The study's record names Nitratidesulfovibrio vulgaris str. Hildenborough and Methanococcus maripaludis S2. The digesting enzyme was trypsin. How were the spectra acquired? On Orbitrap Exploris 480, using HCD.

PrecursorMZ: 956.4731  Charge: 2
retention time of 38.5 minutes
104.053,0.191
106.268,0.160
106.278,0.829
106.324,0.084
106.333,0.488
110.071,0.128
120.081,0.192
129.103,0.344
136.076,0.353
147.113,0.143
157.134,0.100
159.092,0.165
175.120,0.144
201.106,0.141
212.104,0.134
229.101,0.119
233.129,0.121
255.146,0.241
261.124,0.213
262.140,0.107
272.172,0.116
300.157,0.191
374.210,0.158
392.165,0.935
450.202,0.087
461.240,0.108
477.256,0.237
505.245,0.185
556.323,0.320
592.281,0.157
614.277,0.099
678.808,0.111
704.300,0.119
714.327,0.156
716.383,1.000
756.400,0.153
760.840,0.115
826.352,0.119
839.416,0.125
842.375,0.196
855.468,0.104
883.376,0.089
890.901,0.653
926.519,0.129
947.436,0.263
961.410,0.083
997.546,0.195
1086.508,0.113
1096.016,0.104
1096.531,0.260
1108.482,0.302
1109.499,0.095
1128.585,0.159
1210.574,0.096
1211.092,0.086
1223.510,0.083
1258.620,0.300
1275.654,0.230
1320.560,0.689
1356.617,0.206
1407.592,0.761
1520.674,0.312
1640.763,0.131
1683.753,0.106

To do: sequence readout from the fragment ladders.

In neutral form, the 2+ precursor at m/z 956.4731 has a mass of 1910.932 Da.

y series (read from the C-terminus; start 19.018, water plus a proton):
y1 175.120: +156.102 = R
y2 272.172: +97.052 = P
y ion 556.323: +284.151 = tentatively Q + R, order unknown
y ion 756.400: +200.077 = tentatively A + E, or C + P, order unknown
y ion 855.468: +99.068 = V
y ion 926.519: +71.051 = A
y ion 997.546: +71.027 = A
y ion 1128.585: +131.039 = M
y ion 1275.654: +147.069 = F
Spacing between the final y ion and MH+: 636.28 = residues left unassigned

b series, read from the N-terminus, beginning at a proton (1.007):
b ion 1356.617: +1355.610 = residues left unassigned
b ion 1640.763: +284.146 = tentatively F + H, or Q + R, order unknown
The last b ion falls 253.17 short of MH+ minus water, which corresponds to tentatively P + R, order unknown

What the steps support is (636.28 Da)FMAAV(200.077 Da)(284.146 Da)PR; they leave the rest open.

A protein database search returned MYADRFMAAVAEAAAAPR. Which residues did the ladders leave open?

MYADR weighs 636.269, for the gap of 636.28.
AE weighs 200.080, for the gap of 200.077.
AAAA weighs 284.148, for the gap of 284.146.
Its calculated mass is 1910.913 Da, and the precursor gives 1910.932.

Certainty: 0.99
Peaks accounted for:
104.053 immonium M
120.081 immonium F
136.076 immonium Y
175.120 y1
255.146 y2-NH3
272.172 y2
300.157 int(VAE)
556.323 y6
678.808 b12++
714.327 b13++
716.383 y14++
756.400 y8
855.468 y9
926.519 y10
997.546 y11
1128.585 y12
1258.620 y13-NH3
1275.654 y13
1356.617 b12
1640.763 b16